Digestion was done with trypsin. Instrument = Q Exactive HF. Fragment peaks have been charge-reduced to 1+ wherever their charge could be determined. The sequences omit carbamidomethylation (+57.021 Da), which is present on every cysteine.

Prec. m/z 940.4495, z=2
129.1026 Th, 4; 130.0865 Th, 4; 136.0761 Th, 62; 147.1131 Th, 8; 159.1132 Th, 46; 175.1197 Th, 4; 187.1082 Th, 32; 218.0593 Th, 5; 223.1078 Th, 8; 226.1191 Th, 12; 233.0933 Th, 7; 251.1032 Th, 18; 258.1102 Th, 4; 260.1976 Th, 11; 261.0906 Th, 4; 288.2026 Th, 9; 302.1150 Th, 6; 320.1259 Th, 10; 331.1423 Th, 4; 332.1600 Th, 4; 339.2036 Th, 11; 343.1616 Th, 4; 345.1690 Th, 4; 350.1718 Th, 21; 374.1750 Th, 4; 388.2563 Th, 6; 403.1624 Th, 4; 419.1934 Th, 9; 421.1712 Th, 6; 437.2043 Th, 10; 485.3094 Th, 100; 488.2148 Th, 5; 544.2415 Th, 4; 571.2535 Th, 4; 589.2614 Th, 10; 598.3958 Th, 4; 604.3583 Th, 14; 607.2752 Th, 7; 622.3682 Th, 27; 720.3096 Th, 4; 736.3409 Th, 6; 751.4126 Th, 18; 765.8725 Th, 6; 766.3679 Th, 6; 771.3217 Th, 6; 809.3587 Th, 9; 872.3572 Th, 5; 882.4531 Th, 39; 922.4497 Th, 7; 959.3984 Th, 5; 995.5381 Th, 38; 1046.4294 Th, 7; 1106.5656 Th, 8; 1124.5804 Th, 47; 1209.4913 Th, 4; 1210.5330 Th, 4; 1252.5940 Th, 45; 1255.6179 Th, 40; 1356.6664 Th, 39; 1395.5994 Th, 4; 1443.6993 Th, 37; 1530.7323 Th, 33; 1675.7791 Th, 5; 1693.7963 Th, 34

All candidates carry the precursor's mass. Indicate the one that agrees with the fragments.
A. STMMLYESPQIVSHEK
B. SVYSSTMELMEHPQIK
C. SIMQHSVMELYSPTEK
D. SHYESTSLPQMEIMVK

SVYSSTMELMEHPQIK, labeled B. Matched b and y ion counts: 2 for A, 19 for B, 2 for C and 1 for D.

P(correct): 99%
Peaks accounted for: y1 147.1131, y2 260.1976, y3 388.2563, y4 485.3094, y5 622.3682, y6 751.4126, y7 882.4531, y8 995.5381, y9 1124.5804, y10 1255.6179, y11 1356.6664, y12 1443.6993, y13 1530.7323, y13++ 765.8725, y14 1693.7963, b2 187.1082, b3 350.1718, b4 437.2043, b12 1395.5994, y1-H2O 129.1026, y1-NH3 130.0865, y9-H2O 1106.5656, y14-H2O 1675.7791, b3-H2O 332.1600, b4-H2O 419.1934, b6-H2O 607.2752, a2 159.1132, YS-CO internal 223.1078, PQ internal 226.1191, YS-H2O internal 233.0933, YS internal 251.1032, ME internal 261.0906, STM-H2O internal 302.1150, STM internal 320.1259, PQI internal 339.2036, MEL internal 374.1750, Y immonium 136.0761, y13++ M+1 766.3679